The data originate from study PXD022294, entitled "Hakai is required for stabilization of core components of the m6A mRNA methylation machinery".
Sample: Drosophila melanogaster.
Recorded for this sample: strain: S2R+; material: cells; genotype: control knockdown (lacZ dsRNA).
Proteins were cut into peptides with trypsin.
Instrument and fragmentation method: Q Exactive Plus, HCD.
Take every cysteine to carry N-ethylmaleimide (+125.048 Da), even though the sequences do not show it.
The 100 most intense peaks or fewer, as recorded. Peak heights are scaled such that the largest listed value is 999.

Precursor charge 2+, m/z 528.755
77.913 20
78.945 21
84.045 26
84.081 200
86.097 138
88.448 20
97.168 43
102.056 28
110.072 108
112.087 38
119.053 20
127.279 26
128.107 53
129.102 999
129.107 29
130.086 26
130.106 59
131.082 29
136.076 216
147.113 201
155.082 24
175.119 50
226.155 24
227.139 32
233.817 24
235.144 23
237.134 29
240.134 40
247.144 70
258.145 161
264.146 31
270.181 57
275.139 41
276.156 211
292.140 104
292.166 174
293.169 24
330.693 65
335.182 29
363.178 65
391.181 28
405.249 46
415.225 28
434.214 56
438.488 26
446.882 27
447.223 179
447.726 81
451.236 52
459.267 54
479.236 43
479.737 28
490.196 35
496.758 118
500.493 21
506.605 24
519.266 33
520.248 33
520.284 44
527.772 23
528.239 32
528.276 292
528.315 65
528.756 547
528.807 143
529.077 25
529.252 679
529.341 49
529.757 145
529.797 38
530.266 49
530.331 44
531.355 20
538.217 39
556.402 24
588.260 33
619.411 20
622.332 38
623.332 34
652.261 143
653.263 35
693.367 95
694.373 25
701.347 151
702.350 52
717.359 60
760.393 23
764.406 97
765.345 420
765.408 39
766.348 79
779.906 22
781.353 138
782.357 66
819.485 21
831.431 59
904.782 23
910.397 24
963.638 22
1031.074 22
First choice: YKLNM[Oxidation]DEK
Assignment confidence: 99%
Modified residues: oxidation on M5 | Molecular formula: C45H73N11O16S | Share of listed intensity explained: 57% | From protein: ATP-dependent helicase brm (brm, P25439) | Position in protein: 1238-1245 | Neutral mass: 1055.495 Da
Peak identities:
mz,ion
84.045,immonium E-H2O
84.081,immonium K-NH3
86.097,immonium L/I
102.056,immonium E
129.102,y1-H2O+
130.086,y1-NH3+
130.106,y1-H2O+ isotope
136.076,immonium Y
147.113,y1+
258.145,y2-H2O+
275.139,b2-NH3+
276.156,y2+
292.166,b2+
293.169,b2+ isotope
391.181,y3+
405.249,b3+
415.225,y7-CH4SO++
447.223,y7++
447.726,y7++ isotope
490.196,int. LNM[Oxidation]D
496.758,p-CH4SO++
528.756,p++
538.217,y4+
588.260,y5-CH4SO+
652.261,y5+
653.263,y5+ isotope
701.347,y6-CH4SO+
702.350,y6-CH4SO+ isotope
717.359,b6-CH4SO+
765.345,y6+
766.348,y6+ isotope
781.353,b6+
782.357,b6+ isotope
910.397,b7+